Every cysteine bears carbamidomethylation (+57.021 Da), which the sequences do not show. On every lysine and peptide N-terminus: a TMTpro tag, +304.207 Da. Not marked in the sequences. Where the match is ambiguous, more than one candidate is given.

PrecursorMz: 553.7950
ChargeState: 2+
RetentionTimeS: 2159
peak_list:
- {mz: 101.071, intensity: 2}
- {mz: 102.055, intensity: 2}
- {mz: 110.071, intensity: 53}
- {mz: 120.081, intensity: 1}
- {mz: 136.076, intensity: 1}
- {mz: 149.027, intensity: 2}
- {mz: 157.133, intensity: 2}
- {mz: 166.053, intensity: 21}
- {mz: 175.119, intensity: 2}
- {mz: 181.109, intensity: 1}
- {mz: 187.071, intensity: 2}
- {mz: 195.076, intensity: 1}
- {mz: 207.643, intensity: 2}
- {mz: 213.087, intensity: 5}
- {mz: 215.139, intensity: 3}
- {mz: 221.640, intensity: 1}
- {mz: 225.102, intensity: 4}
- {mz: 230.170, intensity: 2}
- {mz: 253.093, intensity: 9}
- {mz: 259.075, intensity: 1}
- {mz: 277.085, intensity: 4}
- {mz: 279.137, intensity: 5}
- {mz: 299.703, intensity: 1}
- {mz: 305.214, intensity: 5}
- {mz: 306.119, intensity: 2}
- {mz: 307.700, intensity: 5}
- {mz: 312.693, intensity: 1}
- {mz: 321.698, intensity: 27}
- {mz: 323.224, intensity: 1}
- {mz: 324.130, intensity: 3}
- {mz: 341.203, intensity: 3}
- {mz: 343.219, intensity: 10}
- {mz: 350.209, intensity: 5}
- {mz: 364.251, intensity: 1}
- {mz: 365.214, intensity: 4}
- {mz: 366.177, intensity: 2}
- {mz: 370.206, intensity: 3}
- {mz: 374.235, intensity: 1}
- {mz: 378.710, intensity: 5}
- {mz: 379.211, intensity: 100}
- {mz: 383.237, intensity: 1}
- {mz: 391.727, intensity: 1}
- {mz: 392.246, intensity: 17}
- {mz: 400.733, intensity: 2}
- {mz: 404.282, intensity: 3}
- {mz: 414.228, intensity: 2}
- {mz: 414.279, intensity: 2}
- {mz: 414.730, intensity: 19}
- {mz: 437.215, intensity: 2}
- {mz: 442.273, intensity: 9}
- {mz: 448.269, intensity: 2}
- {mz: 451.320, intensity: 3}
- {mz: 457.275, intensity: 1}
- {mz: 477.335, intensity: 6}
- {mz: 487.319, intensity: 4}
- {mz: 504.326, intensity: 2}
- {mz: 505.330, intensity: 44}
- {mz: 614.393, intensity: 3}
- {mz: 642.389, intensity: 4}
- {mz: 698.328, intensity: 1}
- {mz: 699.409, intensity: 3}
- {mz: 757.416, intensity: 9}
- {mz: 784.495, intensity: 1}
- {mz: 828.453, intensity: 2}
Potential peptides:
  SLHDAIM[Oxidation]	99%
Mods: oxidation on M7
Calculated monoisotopic mass: 1105.5762 Da
Precursor error: -0.7 ppm
Intensity explained: 71%
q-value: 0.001
Organism: Homo sapiens
Order not shown by the fragments: none
Annotation:
166.053  y1
279.137  y2
392.246  b1
505.330  b2
642.389  b3
757.416  b4
379.211  b4^2
828.453  b5
414.730  b5^2
102.055  y1-CH4SO
215.139  y2-CH4SO
487.319  b2-H2O
370.206  b4-H2O^2
364.251  a1
477.335  a2
614.393  a3
187.071  internal DA
253.093  internal HD
324.130  internal HDA
366.177  internal LHD
437.215  internal LHDA
110.071  H immonium
305.214  cleaved tag

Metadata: The specimen is from Homo sapiens. Conditions of this sample: strain: PC3; fraction: 5. Cleavage enzyme: trypsin. MS2 spectra: HCD, acquired on Q Exactive.